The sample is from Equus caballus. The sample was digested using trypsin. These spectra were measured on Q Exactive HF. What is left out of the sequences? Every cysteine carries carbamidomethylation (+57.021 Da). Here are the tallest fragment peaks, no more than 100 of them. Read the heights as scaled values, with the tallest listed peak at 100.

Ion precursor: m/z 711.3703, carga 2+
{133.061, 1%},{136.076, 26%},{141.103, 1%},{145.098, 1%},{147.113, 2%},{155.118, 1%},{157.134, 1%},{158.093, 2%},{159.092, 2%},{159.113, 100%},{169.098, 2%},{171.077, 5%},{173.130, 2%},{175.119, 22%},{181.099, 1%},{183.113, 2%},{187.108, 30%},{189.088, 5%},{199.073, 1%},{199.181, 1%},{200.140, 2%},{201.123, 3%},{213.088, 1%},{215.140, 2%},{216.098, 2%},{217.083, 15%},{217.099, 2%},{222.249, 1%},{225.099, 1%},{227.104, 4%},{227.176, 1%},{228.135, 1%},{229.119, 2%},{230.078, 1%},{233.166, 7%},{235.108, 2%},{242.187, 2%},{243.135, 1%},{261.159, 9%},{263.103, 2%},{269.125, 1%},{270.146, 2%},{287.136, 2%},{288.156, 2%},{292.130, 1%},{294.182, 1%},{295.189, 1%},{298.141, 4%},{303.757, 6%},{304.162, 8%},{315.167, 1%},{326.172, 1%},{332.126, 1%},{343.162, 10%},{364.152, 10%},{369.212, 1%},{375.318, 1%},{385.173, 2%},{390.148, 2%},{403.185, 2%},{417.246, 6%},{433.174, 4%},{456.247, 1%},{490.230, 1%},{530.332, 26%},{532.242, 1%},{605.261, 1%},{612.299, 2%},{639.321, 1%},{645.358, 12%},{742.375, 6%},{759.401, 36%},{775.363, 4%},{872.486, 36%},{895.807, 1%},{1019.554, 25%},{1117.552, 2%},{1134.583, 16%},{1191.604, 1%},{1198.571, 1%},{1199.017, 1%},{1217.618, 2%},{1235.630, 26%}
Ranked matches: {"SVTDFLNDLLER": 0.99}
Modifications: none
Molecular formula: C62H100N16O22
Intensity explained: 83%
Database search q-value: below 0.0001
Protein: Integrin alpha-1 (ITGA1, F6SHD8)
Protein positions: 217-228
Measured neutral mass: 1420.726 Da
Residues whose order the peaks leave open: S1-V2
Matched peaks: y1 (175.119), y2 (304.162), y3 (417.246), y4 (530.332), y5 (645.358), y6 (759.401), y7 (872.486), y8 (1019.554), y9 (1134.583), y10 (1235.630), b2 (187.108), b3 (288.156), b4 (403.185), y1-NH3 (158.093), y2-NH3 (287.136), y6-NH3 (742.375), y9-NH3 (1117.552), y10-H2O (1217.618), b2-H2O (169.098), b3-H2O (270.146), b4-H2O (385.173), b5-H2O (532.242), a2 (159.113), int VT-CO (173.130), int VT-H2O (183.113), int TD-CO (189.088), int TD-H2O (199.073), int LL-CO (199.181), int LN-CO (200.140), int VT (201.123), int LE-CO (215.140), int TD (217.083), int LL (227.176), int LN (228.135), int DL (229.119), int ND (230.078), int FL-CO (233.166), int DF-CO (235.108), int LE (243.135), int FL (261.159), int DF (263.103), int LND (343.162), int TDF (364.152), int LNDL (456.247), int DFLN (490.230)